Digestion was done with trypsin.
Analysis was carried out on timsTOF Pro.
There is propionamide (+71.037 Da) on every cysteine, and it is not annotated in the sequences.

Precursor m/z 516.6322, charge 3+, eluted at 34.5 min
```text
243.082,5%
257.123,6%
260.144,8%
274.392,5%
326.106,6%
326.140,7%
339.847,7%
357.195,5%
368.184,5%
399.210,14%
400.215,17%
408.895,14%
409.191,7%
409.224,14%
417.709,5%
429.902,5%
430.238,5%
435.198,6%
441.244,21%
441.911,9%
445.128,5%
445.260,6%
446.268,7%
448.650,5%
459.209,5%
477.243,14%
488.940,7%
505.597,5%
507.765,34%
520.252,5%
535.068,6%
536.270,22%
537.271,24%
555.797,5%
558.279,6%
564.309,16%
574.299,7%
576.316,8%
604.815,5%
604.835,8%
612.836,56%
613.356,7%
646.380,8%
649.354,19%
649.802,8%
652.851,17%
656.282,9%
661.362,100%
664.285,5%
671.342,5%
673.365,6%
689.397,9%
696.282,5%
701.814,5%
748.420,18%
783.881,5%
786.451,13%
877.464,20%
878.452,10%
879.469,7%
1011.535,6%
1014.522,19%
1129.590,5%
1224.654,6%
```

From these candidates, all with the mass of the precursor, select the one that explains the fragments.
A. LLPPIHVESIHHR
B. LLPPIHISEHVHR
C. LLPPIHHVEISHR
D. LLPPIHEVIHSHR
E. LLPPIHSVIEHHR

The answer is LLPPIHEVIHSHR, option D. Number of matched b and y ions: 8 for A, 7 for B, 8 for C, 11 for D and 7 for E.

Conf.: confident, 99%
Peak annotations:
y3: 399.210
y11+++: 441.244
internal-PIHE: 477.243
y8++: 507.765
y4: 536.270
y9-NH3++: 555.797
y9++: 564.309
internal-PPIHE: 574.299
internal-PIHEV: 576.316
y10++: 612.836
y5: 649.354
y11-NH3++: 652.851
y11++: 661.362
internal-PPIHEV: 673.365
internal-PIHEVI: 689.397
y6: 748.420
y7: 877.464
y8: 1014.522
y10: 1224.654